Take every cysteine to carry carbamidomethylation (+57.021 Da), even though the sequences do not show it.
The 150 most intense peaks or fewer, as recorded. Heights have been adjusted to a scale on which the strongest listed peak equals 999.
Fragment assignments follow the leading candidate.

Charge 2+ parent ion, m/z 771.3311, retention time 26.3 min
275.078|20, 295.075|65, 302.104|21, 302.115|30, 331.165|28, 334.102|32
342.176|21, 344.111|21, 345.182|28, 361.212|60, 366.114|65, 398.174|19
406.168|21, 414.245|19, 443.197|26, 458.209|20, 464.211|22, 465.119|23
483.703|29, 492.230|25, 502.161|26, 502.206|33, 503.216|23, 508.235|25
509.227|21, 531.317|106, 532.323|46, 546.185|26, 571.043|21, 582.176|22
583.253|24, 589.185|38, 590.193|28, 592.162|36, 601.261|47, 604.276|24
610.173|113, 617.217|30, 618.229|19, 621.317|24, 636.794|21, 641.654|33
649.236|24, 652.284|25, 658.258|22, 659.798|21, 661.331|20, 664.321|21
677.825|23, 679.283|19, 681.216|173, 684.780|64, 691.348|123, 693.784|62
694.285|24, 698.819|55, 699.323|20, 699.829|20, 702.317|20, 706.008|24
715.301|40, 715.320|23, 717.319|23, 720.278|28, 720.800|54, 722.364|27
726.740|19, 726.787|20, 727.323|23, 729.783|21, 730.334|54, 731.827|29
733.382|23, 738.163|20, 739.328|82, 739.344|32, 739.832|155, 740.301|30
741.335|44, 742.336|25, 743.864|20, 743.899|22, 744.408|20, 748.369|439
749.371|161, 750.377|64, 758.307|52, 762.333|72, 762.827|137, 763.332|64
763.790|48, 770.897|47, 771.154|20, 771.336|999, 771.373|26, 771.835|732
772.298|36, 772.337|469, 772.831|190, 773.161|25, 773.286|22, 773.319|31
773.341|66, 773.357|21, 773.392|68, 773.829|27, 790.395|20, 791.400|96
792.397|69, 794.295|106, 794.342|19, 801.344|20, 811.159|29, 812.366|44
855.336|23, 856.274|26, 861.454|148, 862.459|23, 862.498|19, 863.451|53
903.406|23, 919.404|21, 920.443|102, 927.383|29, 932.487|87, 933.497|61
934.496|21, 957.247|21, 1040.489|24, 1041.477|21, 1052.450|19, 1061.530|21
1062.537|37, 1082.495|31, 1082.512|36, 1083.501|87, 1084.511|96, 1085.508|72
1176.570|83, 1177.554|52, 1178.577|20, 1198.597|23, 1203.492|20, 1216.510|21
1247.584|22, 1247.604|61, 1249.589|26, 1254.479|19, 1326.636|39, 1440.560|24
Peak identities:
mz,ion
771.34,precursor++
771.84,precursor++ 13C
772.34,precursor++ 13C2
748.37,y7+
681.22,b6+
749.37,y7+ 13C
861.45,y8+
762.83,precursor-NH3++
691.35,y6+
610.17,b5+
794.30,b7+
531.32,y5+
932.49,y9+
1176.57,y11+
762.33,precursor-H2O++
295.08,b2+
366.11,b3+
750.38,y7+ 13C2
763.33,precursor-NH3++ 13C
933.50,y9+ 13C
1247.60,y12+
361.21,y3+
532.32,y5+ 13C
592.16,b5-H2O+
334.10,int. M[Oxidation]AD
302.12,b3-CH4SO+
617.22,b6-CH4SO+
862.46,y8+ 13C
1061.53,y10+
934.50,y9+ 13C2
275.08,int. GCG
Ranked matches: {"M[Oxidation]M[Oxidation]ADEALGCGLVSR": 0.99}
Modified residues: oxidation on M1 and oxidation on M2 | Formula: C60H104N18O23S3 | Error: -13.4 ppm | Explained intensity: 53% | Bonds covered: 9 of 13 | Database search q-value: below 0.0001 | Order not fixed by the main ion series: G10-L11, V12-R14

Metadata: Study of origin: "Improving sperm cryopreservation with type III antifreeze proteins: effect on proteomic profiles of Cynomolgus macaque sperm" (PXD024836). The sample: organism: Macaca fascicularis; material: sperm. The proteins had been digested by trypsin. What were the spectra measured on? timsTOF Pro.